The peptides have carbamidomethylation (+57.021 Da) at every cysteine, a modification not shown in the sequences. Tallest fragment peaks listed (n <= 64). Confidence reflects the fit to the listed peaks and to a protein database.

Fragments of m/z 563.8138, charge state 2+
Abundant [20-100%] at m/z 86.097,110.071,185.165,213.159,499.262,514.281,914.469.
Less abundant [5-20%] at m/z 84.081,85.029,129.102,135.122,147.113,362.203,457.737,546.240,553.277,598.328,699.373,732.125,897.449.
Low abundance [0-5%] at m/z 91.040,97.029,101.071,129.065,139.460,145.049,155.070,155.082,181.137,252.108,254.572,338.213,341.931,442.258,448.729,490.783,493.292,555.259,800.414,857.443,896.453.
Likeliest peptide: VLGGTTVHNTK (confidence 0.99)
Modified residues: none | Molecular formula: C48H83N15O16 | Monoisotopic mass: 1125.6142 Da | Precursor mass error: -1.0 ppm | Explained intensity: 82% | Bonds covered: 9 of 10 | Order taken from the database: N9-T10
Matched peaks:
| m/z | ion |
|---|---|
| 84.081 | K-NH3 immonium |
| 86.097 | L/I immonium |
| 110.071 | H immonium |
| 129.102 | y1-H2O |
| 147.113 | y1 |
| 185.165 | a2 |
| 213.159 | b2 |
| 252.108 | internal HN |
| 362.203 | y3 |
| 448.729 | y9-H2O^2 |
| 457.737 | y9^2 |
| 499.262 | y4 |
| 514.281 | y10^2 |
| 598.328 | y5 |
| 699.373 | y6 |
| 800.414 | y7 |
| 857.443 | y8 |
| 896.453 | y9-H2O |
| 897.449 | y9-NH3 |
| 914.469 | y9 |

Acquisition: Species: Homo sapiens. Experimental condition: strain: HCA2-hTert; material: primary fibroblasts; genotype: ATG7 knockout; treatment: heavy SILAC labeling (13C6 Arg, 13C6 Lys); time: 2 days of labeling; medium: SILAC MEM with 15% dialyzed FBS; setting: confluent quiescent culture. Fragmentation type: HCD.